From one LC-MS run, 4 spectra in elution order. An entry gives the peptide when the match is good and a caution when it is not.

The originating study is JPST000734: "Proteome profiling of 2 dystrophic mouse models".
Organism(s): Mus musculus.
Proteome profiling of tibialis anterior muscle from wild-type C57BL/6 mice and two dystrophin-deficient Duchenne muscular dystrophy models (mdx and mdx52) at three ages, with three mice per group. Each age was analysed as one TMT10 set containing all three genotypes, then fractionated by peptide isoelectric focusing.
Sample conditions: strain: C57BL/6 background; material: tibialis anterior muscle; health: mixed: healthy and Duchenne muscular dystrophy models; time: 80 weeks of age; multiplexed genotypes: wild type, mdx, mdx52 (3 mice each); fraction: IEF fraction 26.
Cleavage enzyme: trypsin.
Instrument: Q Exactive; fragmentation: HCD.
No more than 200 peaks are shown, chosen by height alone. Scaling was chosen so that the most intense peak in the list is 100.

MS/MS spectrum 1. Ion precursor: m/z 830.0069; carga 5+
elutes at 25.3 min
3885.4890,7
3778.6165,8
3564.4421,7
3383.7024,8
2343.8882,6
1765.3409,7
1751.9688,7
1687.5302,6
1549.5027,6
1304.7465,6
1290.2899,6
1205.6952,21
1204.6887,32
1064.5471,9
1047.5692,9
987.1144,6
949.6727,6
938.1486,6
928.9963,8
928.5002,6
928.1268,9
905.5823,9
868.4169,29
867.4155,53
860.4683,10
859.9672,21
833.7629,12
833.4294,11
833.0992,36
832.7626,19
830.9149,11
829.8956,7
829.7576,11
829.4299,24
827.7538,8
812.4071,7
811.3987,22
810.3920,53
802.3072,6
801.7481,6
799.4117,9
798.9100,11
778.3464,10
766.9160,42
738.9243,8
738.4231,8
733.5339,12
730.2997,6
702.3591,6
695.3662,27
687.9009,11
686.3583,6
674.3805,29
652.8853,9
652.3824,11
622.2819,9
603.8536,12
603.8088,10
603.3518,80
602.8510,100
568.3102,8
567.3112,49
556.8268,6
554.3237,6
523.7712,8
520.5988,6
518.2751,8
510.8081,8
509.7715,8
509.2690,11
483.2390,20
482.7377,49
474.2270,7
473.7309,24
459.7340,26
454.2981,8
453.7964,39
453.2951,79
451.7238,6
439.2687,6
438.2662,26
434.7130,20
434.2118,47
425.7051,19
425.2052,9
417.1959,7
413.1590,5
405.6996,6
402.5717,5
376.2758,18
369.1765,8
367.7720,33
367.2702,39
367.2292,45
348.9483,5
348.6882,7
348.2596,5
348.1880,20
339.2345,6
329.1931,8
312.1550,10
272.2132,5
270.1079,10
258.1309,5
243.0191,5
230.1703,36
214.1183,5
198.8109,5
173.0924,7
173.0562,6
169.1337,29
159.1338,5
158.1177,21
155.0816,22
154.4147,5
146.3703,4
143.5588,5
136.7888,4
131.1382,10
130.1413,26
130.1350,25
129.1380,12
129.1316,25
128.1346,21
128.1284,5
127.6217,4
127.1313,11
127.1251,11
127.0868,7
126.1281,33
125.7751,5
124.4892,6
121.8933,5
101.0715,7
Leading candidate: (tmt)-HAEQN(deam)GPVDGQGDNPGSQAAEHGADTAVPSDGDK(tmt)K(tmt) with an M+1 precursor [85%]
Formula: C163[13C]12H273N48[15N]3O65
Calculated mass: 4143.9938 Da
Ion assignments: imm. Q at 101.0715, reporter at 126.1281, int(GP-CO) at 127.0868, reporter at 127.1251, reporter at 127.1313, reporter at 128.1284, reporter at 128.1346, reporter at 129.1316, reporter at 129.1380, reporter at 130.1350, reporter at 130.1413, reporter at 131.1382, int(GP) at 155.0816, int(N(deam)G) at 173.0562, int(TA) at 173.0924, tag ion at 230.1703, int(N(deam)GP) at 270.1079, int(PVD) at 312.1550, a1 at 339.2345, b4++ at 348.1880, b4++ iso1 at 348.6882, b1 at 367.2292, y2++ at 367.2702, y2++ iso1 at 367.7720, int(N(deam)GPV) at 369.1765, y1 at 376.2758, b5++ at 405.6996, b6-H2O++ at 425.2052, b6-H2O++ iso1 at 425.7051, b6++ at 434.2118, b6++ iso1 at 434.7130, b2 at 438.2662, b2 iso1 at 439.2687, y4++ at 453.2951, y4++ iso1 at 453.7964, y4++ iso2 at 454.2981, b7-H2O++ at 473.7309, b7++ at 482.7377, b7++ iso1 at 483.2390, y5++ at 510.8081, y6++ at 554.3237, b3 at 567.3112, b3 iso1 at 568.3102, y7++ at 602.8510, y7++ iso1 at 603.3518, y7++ iso2 at 603.8536, y8++ at 652.3824, y8++ iso1 at 652.8853, y9++ at 687.9009, b4 at 695.3662, y2 at 733.5339, y10++ at 738.4231, y10++ iso1 at 738.9243, b5 at 810.3920, b5 iso1 at 811.3987, b5 iso2 at 812.4071, int(PSDGDK(tmt)) at 829.4299, y21+++ at 832.7626, y21+++ iso1 at 833.0992, y21+++ iso2 at 833.4294, y21+++ iso3 at 833.7629, y13++ at 859.9672, y13++ iso1 at 860.4683, b6 at 867.4155, b6 iso1 at 868.4169, y4 at 905.5823, y24+++ at 928.1268, y14++ at 928.5002, y14++ iso1 at 928.9963, y7 at 1204.6887, y7 iso1 at 1205.6952

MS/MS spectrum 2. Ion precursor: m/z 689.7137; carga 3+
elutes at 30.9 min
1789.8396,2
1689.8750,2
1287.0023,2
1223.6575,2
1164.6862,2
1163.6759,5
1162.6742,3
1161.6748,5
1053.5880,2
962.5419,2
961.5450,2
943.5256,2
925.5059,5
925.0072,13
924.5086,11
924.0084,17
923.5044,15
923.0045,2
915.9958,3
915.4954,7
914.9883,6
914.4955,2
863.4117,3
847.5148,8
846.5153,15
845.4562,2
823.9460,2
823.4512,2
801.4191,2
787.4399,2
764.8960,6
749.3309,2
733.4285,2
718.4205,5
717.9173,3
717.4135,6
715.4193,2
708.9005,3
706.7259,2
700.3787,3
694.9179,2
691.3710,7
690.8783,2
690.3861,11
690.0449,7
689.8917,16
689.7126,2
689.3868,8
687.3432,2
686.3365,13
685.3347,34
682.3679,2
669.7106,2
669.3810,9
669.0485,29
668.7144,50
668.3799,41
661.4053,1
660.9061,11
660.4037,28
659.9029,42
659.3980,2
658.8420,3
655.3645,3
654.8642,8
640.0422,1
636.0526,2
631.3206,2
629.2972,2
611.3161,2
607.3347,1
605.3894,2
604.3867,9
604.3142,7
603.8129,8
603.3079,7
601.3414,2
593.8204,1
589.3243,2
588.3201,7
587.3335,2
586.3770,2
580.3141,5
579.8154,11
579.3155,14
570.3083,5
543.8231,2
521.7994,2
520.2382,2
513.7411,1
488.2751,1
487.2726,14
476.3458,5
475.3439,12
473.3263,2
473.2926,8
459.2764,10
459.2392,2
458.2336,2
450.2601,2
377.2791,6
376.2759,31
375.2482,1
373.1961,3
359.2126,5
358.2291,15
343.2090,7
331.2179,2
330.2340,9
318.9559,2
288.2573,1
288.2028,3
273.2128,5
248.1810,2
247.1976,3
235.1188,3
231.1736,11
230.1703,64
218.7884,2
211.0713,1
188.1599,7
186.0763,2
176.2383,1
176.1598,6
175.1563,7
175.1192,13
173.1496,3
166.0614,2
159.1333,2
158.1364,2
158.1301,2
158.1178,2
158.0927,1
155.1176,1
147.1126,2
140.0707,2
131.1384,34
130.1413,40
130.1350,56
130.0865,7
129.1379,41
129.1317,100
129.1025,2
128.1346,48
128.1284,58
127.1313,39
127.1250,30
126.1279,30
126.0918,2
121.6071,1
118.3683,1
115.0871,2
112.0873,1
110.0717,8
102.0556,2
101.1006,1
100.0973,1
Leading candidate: (tmt)-QEM(ox)N(deam)K(tmt)DLEEVK(tmt) [99%]
Formula: C80[13C]12H154N17[15N]3O30S
Calculated mass: 2066.1174 Da
Ion assignments: imm. E at 102.0556, reporter at 126.1279, reporter at 127.1250, reporter at 127.1313, reporter at 128.1284, reporter at 128.1346, reporter at 129.1317, reporter at 129.1379, reporter at 130.1350, reporter at 130.1413, reporter at 131.1384, tag ion at 230.1703, tag ion iso1 at 231.1736, a1 at 330.2340, b1 at 358.2291, y1 at 376.2759, y1 iso1 at 377.2791, a2 at 459.2764, y2 at 475.3439, y2 iso1 at 476.3458, b2 at 487.2726, b2 iso1 at 488.2751, b3-CH4SO at 570.3083, y3-H2O at 586.3770, int(N(deam)K(tmt)D) at 588.3201, int(N(deam)K(tmt)D) iso1 at 589.3243, y3 at 604.3867, y3 iso1 at 605.3894, b6++ at 611.3161, b7-H2O++ at 658.8420, y7++ at 659.9029, y7++ iso1 at 660.4037, y7++ iso2 at 660.9061, y7++ iso3 at 661.4053, prec-CH4SO+++ at 668.3799, prec-CH4SO+++ iso1 at 668.7144, prec-CH4SO+++ iso2 at 669.0485, prec-CH4SO+++ iso3 at 669.3810, b4-CH4SO at 685.3347, b4-CH4SO iso1 at 686.3365, b4-CH4SO iso2 at 687.3432, prec+++ at 689.7126, y8-NH3++ at 708.9005, y4-H2O at 715.4193, y8++ at 717.4135, y8++ iso1 at 717.9173, y4 at 733.4285, b4 at 749.3309, y5 at 846.5153, y5 iso1 at 847.5148, y6-H2O at 943.5256, y6 at 961.5450, y6 iso1 at 962.5419

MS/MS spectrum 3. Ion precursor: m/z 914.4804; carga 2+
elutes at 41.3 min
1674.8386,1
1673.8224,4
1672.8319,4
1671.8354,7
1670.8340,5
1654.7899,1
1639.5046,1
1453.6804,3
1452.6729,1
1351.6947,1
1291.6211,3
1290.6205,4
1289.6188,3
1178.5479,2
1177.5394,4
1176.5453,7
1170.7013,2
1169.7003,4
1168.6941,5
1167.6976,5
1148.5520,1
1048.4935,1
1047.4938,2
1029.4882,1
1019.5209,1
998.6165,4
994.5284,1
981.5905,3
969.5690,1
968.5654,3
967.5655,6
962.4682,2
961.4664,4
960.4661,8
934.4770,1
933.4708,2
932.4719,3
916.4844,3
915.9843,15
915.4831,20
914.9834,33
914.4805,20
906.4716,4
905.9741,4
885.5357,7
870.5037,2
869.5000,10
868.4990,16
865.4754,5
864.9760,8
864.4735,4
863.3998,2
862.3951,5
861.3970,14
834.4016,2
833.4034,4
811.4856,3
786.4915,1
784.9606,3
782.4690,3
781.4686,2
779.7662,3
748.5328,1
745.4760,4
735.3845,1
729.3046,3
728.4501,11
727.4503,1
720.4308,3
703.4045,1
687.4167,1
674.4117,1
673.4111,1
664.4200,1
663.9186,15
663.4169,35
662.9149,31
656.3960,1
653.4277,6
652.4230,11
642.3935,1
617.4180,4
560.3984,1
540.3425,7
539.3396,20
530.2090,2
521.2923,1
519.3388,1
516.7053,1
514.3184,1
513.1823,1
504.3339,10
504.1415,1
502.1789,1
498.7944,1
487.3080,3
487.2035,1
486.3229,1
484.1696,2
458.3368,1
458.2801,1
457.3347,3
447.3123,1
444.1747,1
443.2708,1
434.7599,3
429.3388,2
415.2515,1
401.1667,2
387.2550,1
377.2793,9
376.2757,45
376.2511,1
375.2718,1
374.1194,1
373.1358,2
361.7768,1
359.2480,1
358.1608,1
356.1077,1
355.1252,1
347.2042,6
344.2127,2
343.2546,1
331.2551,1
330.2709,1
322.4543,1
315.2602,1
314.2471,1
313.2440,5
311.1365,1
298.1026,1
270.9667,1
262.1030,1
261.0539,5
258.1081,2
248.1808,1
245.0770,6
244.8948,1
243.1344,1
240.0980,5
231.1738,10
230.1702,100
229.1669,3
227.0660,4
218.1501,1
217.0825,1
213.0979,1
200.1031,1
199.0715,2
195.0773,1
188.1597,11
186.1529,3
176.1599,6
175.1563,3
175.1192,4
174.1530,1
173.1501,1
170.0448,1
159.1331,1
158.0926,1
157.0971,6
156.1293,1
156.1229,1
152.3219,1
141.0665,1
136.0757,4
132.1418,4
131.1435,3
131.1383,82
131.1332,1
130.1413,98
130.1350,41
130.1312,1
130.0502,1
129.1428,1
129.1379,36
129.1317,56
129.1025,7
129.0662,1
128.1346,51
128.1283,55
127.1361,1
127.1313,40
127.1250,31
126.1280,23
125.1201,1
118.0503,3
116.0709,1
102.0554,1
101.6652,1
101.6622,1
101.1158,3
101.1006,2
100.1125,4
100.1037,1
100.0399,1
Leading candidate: (tmt)-C(cam)QDK(succ)VSELYK(tmt) [90%]
Formula: C74[13C]8H132N16[15N]2O26S
Calculated mass: 1826.9490 Da
Ion assignments: imm. E at 102.0554, reporter at 126.1280, reporter at 127.1250, reporter at 127.1313, reporter at 127.1361, reporter at 128.1283, reporter at 128.1346, reporter at 129.1317, reporter at 129.1379, reporter at 129.1428, reporter at 130.1312, reporter at 130.1350, reporter at 130.1413, reporter at 131.1332, reporter at 131.1383, reporter at 131.1435, reporter iso1 at 132.1418, imm. Y at 136.0757, tag ion at 230.1702, tag ion iso1 at 231.1738, y1-NH3 at 359.2480, y1 at 376.2757, y1 iso1 at 377.2793, y2 at 539.3396, y2 iso1 at 540.3425, y3 at 652.4230, y3 iso1 at 653.4277, y4 at 781.4686, a4 at 833.4034, a4 iso1 at 834.4016, b4 at 861.3970, b4 iso1 at 862.3951, b4 iso2 at 863.3998, y5 at 868.4990, y5 iso1 at 869.5000, y5 iso2 at 870.5037, prec-NH3++ at 905.9741, prec-NH3++ iso1 at 906.4716, prec++ at 914.4805, prec++ iso1 at 914.9834, prec++ iso2 at 915.4831, prec++ iso3 at 915.9843, a5 at 932.4719, a5 iso1 at 933.4708, a5 iso2 at 934.4770, b5 at 960.4661, b5 iso1 at 961.4664, b5 iso2 at 962.4682, y6 at 967.5655, y6 iso1 at 968.5654, y6 iso2 at 969.5690, b6-H2O at 1029.4882, b6 at 1047.4938, b6 iso1 at 1048.4935, a7 at 1148.5520, b7 at 1176.5453, b7 iso1 at 1177.5394, b7 iso2 at 1178.5479, b8 at 1289.6188, b8 iso1 at 1290.6205, b8 iso2 at 1291.6211, b9 at 1452.6729

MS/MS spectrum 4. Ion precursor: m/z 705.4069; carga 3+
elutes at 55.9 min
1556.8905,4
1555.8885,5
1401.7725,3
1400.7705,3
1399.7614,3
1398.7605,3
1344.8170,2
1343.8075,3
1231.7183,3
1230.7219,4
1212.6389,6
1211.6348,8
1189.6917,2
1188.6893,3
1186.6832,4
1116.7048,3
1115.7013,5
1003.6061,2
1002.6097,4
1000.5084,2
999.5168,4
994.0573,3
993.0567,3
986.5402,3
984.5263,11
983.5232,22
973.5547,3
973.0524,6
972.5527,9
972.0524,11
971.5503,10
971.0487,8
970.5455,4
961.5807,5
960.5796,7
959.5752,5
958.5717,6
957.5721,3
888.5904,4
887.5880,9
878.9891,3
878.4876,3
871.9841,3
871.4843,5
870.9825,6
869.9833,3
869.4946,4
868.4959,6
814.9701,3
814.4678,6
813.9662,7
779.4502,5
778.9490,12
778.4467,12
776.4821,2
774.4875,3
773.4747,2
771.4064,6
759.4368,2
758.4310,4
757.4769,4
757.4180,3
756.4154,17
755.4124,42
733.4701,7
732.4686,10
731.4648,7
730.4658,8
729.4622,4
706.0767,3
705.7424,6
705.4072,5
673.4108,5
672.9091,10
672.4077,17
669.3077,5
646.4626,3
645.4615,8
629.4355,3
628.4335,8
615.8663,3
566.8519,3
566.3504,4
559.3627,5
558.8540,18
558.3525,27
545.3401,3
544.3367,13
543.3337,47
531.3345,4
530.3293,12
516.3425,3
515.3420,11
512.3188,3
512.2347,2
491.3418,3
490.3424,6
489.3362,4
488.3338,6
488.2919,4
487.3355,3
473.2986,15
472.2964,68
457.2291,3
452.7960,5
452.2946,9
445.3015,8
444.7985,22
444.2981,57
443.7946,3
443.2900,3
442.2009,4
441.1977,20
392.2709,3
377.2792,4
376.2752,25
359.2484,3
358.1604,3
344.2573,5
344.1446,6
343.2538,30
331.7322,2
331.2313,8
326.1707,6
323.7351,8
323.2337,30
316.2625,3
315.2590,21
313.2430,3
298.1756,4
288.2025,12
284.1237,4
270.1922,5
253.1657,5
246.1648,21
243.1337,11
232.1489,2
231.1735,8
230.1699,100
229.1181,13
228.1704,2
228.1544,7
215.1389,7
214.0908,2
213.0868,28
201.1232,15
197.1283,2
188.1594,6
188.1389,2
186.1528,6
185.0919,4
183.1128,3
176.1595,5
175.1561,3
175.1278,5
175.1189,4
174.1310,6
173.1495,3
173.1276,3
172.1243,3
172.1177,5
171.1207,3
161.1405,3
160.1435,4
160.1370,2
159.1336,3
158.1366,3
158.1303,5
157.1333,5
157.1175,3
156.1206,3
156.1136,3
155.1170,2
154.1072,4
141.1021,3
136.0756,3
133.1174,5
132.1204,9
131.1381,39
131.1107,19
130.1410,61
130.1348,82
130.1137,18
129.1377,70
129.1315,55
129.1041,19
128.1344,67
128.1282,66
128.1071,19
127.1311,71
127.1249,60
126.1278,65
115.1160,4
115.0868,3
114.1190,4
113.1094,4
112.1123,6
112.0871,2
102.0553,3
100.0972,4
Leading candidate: unidentified